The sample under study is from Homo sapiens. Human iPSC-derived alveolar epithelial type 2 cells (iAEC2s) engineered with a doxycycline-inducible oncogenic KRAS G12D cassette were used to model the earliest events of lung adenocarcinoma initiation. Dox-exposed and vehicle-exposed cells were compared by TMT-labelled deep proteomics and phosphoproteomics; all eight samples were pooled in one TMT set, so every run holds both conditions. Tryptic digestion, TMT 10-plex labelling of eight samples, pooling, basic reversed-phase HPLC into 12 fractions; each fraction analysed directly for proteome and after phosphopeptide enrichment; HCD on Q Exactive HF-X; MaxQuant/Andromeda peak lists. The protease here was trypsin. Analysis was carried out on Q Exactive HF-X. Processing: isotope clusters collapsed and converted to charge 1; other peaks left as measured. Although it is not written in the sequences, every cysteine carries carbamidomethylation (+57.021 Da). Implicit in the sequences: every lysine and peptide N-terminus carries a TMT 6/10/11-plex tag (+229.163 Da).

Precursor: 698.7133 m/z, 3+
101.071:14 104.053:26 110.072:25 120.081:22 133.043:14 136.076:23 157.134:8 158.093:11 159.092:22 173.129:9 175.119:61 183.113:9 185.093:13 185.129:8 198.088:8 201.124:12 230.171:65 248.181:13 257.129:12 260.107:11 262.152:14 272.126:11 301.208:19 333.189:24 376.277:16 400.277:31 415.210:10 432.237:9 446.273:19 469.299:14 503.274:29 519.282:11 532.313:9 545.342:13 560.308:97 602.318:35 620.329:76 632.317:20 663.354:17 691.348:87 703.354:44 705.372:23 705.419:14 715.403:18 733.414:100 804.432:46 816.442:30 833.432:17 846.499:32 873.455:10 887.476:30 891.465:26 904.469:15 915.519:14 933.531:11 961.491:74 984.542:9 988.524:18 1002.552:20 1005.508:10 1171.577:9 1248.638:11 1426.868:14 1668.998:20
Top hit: GMTTLLSSLGAQCVIASR
Confidence: 0.99
Modifications: only the fixed ones | Chemical formula: C85[13C]4H157N24[15N]O28S2 | Monoisotopic mass: 2093.1176 Da | Precursor error: +0.2 ppm | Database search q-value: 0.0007 | From protein: 2,4-dienoyl-CoA reductase [(3E)-enoyl-CoA-producing], mitochondrial (DECR1, Q16698) | Location: 74-91 | Protein's organism: Homo sapiens | Stretches of unproven order: G1-T3, S8-L9
Fragment matches: imm Q 101.071 | imm M 104.053 | imm C(cam) 133.043 | y1-NH3 158.093 | y1 175.119 | tag ion 230.171 | y2 262.152 | y3 333.189 | y4 446.273 | b3 519.282 | y5 545.342 | b4-H2O 602.318 | b4 620.329 | y6 705.372 | a5 705.419 | b5-H2O 715.403 | b5 733.414 | y7 833.432 | b6 846.499 | y8 904.469 | b7-H2O 915.519 | b7 933.531 | y9 961.491 | b8-H2O 1002.552 | y12 1248.638